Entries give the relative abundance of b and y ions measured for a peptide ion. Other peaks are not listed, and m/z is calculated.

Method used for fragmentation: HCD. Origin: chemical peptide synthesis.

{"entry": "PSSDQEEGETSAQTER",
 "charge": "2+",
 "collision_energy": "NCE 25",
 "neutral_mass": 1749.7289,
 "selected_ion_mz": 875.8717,
 "data": {"175.119": [19, "y(1)"],"185.092": [20, "b(2)"],"272.124": [7, "b(3)"],"304.162": [9, "y(2)"],"387.151": [73, "b(4)"],"405.209": [36, "y(3)"],"515.210": [29, "b(5)"],"533.268": [26, "y(4)"],"604.305": [20, "y(5)"],"644.252": [46, "b(6)"],"682.800": [9, "y(12)^2"],"691.337": [38, "y(6)"],"773.295": [55, "b(7)"],"783.829": [14, "y(14)^2"],"792.385": [73, "y(7)"],"827.345": [13, "y(15)^2"],"830.316": [6, "b(8)"],"921.427": [20, "y(8)"],"959.359": [27, "b(9)"],"978.449": [100, "y(9)"],"1060.406": [13, "b(10)"],"1107.491": [71, "y(10)"],"1147.439": [5, "b(11)"],"1218.476": [10, "b(12)"],"1236.534": [44, "y(11)"],"1346.534": [13, "b(13)"],"1364.592": [29, "y(12)"],"1479.619": [12, "y(13)"],"1566.651": [16, "y(14)"],"1576.625": [8, "b(15)"]}}

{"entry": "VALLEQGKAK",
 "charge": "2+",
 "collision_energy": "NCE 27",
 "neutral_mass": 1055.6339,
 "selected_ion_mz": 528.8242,
 "data": {"147.113": [44, "y(1)"],"171.113": [62, "b(2)"],"218.150": [8, "y(2)"],"284.197": [53, "b(3)"],"330.687": [4, "y(6)^2"],"387.229": [6, "y(7)^2"],"397.281": [10, "b(4)"],"403.266": [11, "y(4)"],"443.771": [91, "y(8)^2"],"479.290": [67, "y(9)^2"],"531.325": [22, "y(5)"],"660.367": [74, "y(6)"],"773.452": [100, "y(7)"],"839.499": [5, "b(8)"],"886.536": [84, "y(8)"],"957.573": [18, "y(9)"]}}

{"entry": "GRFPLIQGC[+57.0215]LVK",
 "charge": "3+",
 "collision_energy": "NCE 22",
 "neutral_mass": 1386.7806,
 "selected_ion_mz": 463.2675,
 "data": {"147.113": [6, "y(1)"],"229.629": [5, "b(4)^2"],"246.181": [4, "y(2)"],"286.171": [7, "b(5)^2"],"288.662": [1, "y(5)^2"],"342.713": [22, "b(6)^2"],"352.692": [12, "y(6)^2"],"359.265": [2, "y(3)"],"361.198": [10, "b(3)"],"406.742": [9, "b(7)^2"],"409.234": [18, "y(7)^2"],"435.253": [1, "b(8)^2"],"458.251": [2, "b(4)"],"519.296": [2, "y(4)"],"571.335": [100, "b(5)"],"571.811": [2, "b(10)^2"],"576.317": [49, "y(5)"],"621.345": [1, "b(11)^2"],"684.419": [22, "b(6)"],"704.376": [73, "y(6)"],"812.478": [2, "b(7)"],"817.460": [13, "y(7)"]}}

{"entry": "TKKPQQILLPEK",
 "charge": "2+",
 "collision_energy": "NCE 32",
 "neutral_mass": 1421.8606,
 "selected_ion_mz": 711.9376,
 "data": {"147.113": [18, "y(1)"],"230.150": [51, "b(2)"],"276.155": [5, "y(2)"],"358.245": [12, "b(3)"],"373.208": [100, "y(3)"],"412.753": [2, "b(7)^2"],"486.292": [18, "y(4)"],"533.319": [8, "y(9)^2"],"597.366": [39, "y(10)^2"],"599.376": [6, "y(5)"],"711.415": [25, "b(6)"],"824.499": [4, "b(7)"],"840.519": [5, "y(7)"],"937.583": [6, "b(8)"],"1050.667": [33, "b(9)"],"1065.630": [89, "y(9)"],"1193.725": [13, "y(10)"]}}

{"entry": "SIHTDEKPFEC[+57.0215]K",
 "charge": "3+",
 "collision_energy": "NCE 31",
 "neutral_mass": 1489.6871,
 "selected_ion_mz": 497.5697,
 "data": {"147.113": [34, "y(1)"],"201.123": [13, "b(2)"],"307.143": [34, "y(2)"],"338.182": [25, "b(3)"],"340.657": [76, "y(5)^2"],"436.186": [12, "y(3)"],"439.230": [6, "b(4)"],"469.226": [31, "y(7)^2"],"554.257": [32, "b(5)"],"577.263": [35, "y(9)^2"],"583.254": [20, "y(4)"],"645.793": [63, "y(10)^2"],"680.307": [100, "y(5)"],"683.299": [20, "b(6)"],"808.402": [7, "y(6)"],"811.394": [10, "b(7)"],"1153.519": [5, "y(9)"]}}

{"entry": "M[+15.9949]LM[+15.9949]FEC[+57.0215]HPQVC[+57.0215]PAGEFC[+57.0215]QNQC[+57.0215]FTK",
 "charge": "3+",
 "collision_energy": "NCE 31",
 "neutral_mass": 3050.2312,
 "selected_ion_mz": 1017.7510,
 "data": {"147.113": [36, "y(1)"],"248.160": [46, "y(2)"],"261.127": [100, "b(2)"],"395.229": [47, "y(3)"],"408.162": [83, "b(3)"],"543.229": [17, "y(8)^2"],"555.260": [79, "y(4)"],"603.741": [29, "b(9)^2"],"683.318": [29, "y(5)"],"793.840": [60, "y(13)^2"],"797.361": [77, "y(6)"],"925.420": [55, "y(7)"],"981.363": [30, "b(7)"],"1085.450": [75, "y(8)"],"1206.474": [24, "b(9)"],"1232.519": [79, "y(9)"],"1418.583": [66, "y(11)"],"1489.620": [24, "y(12)"],"1586.673": [65, "y(13)"]}}

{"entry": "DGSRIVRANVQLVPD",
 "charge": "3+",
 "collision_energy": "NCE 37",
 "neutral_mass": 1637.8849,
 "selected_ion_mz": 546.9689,
 "data": {"134.045": [6, "y(1)"],"231.098": [100, "y(2)"],"392.725": [1, "b(7)^2"],"416.189": [2, "b(4)"],"485.265": [7, "b(9)^2"],"529.273": [1, "b(5)"],"534.799": [7, "b(10)^2"],"598.828": [64, "b(11)^2"],"628.341": [2, "b(6)"],"655.370": [55, "b(12)^2"],"704.905": [21, "b(13)^2"]}}

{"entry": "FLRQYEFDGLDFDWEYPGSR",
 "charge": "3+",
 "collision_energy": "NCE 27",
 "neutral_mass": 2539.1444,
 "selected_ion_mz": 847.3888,
 "data": {"175.119": [5, "y(1)"],"208.616": [6, "y(4)^2"],"261.160": [3, "b(2)"],"290.148": [3, "y(5)^2"],"319.172": [7, "y(3)"],"416.225": [100, "y(4)"],"447.709": [7, "y(7)^2"],"545.319": [5, "b(4)"],"550.264": [7, "b(8)^2"],"578.775": [15, "b(9)^2"],"579.289": [88, "y(5)"],"635.317": [9, "b(10)^2"],"692.830": [27, "b(11)^2"],"708.331": [72, "y(6)"],"766.364": [4, "b(12)^2"],"823.878": [12, "b(13)^2"],"837.425": [35, "b(6)"],"894.410": [60, "y(7)"],"916.892": [7, "y(15)^2"],"916.918": [7, "b(14)^2"],"981.439": [7, "b(15)^2"],"984.494": [19, "b(7)"],"1009.437": [54, "y(8)"],"1099.521": [22, "b(8)"],"1156.506": [54, "y(9)"],"1156.542": [54, "b(9)"],"1269.626": [19, "b(10)"],"1271.533": [38, "y(10)"],"1384.653": [26, "b(11)"],"1441.638": [3, "y(12)"],"1531.722": [4, "b(12)"],"1646.749": [19, "b(13)"],"1832.776": [2, "y(15)"]}}

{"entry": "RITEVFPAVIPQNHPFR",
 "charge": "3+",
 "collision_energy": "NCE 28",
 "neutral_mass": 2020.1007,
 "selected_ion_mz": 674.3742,
 "data": {"175.119": [5, "y(1)"],"373.713": [4, "b(6)^2"],"399.704": [1, "y(6)^2"],"419.240": [8, "y(3)"],"422.240": [15, "b(7)^2"],"448.230": [50, "y(7)^2"],"457.758": [10, "b(8)^2"],"500.283": [2, "b(4)"],"504.772": [10, "y(8)^2"],"507.293": [6, "b(9)^2"],"554.307": [1, "y(9)^2"],"556.299": [4, "y(4)"],"599.351": [10, "b(5)"],"638.352": [5, "y(11)^2"],"670.342": [6, "y(5)"],"746.420": [30, "b(6)"],"798.401": [5, "y(6)"],"895.453": [100, "y(7)"],"914.509": [34, "b(8)"],"1008.537": [11, "y(8)"],"1013.578": [37, "b(9)"],"1107.606": [5, "y(9)"],"1126.662": [15, "b(10)"],"1178.643": [1, "y(10)"],"1275.696": [3, "y(11)"]}}

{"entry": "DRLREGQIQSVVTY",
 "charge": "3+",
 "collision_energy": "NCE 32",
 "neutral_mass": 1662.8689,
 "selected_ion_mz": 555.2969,
 "data": {"182.081": [68, "y(1)"],"272.135": [1, "b(2)"],"283.129": [59, "y(2)"],"335.685": [1, "b(5)^2"],"382.197": [1, "y(3)"],"428.225": [3, "b(7)^2"],"484.767": [5, "b(8)^2"],"541.320": [1, "b(4)"],"548.797": [11, "b(9)^2"],"592.313": [53, "b(10)^2"],"641.847": [100, "b(11)^2"],"691.381": [77, "b(12)^2"],"727.385": [1, "b(6)"],"741.905": [23, "b(13)^2"]}}

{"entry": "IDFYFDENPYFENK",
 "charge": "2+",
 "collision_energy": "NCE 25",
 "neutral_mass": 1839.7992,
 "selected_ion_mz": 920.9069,
 "data": {"147.113": [6, "y(1)"],"229.118": [24, "b(2)"],"261.156": [18, "y(2)"],"376.187": [54, "b(3)"],"390.198": [20, "y(3)"],"537.267": [22, "y(4)"],"539.250": [15, "b(4)"],"651.786": [4, "y(10)^2"],"686.318": [8, "b(5)"],"700.330": [5, "y(5)"],"733.317": [8, "y(11)^2"],"797.383": [63, "y(6)"],"801.345": [7, "b(6)"],"806.851": [16, "y(12)^2"],"911.426": [35, "y(7)"],"930.388": [5, "b(7)"],"1040.468": [27, "y(8)"],"1044.431": [10, "b(8)"],"1155.495": [67, "y(9)"],"1302.564": [100, "y(10)"],"1304.547": [5, "b(10)"],"1451.615": [2, "b(11)"],"1465.627": [37, "y(11)"],"1612.695": [11, "y(12)"],"1727.722": [6, "y(13)"]}}

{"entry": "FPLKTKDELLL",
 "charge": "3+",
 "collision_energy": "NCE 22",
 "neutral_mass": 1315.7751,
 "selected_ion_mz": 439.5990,
 "data": {"132.102": [40, "y(1)"],"245.128": [5, "b(2)"],"245.186": [5, "y(2)"],"358.213": [3, "b(3)"],"480.263": [2, "b(8)^2"],"536.805": [51, "b(9)^2"],"585.361": [16, "y(10)^2"],"593.348": [100, "b(10)^2"],"1072.604": [1, "b(9)"]}}